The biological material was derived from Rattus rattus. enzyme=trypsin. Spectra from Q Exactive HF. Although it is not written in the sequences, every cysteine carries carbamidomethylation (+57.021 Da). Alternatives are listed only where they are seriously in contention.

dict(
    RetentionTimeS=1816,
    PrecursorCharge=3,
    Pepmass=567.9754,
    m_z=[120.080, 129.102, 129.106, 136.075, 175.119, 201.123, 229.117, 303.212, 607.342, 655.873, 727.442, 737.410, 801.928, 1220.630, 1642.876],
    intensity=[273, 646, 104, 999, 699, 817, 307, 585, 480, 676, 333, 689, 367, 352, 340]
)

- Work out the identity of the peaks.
  136.075 is imm(Y), 201.123 is a2, 175.119 is y1, 737.410 is y12(2+), 655.873 is y11(2+), 303.212 is y2, 607.342 is y10(2+), 801.928 is y13(2+), 727.442 is y6, 229.117 is b2

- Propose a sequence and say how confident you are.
  VEYPCGRIPVVEKR
How sure: 0.99

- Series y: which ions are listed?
  y1, y2, y6, y10, y11, y12 and y13.

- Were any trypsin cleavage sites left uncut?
  2 altogether: after R7 and K13.

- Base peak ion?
  That's imm(Y) at m/z 136.075, in other words the immonium ion of tyrosine.

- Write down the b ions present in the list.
  b2.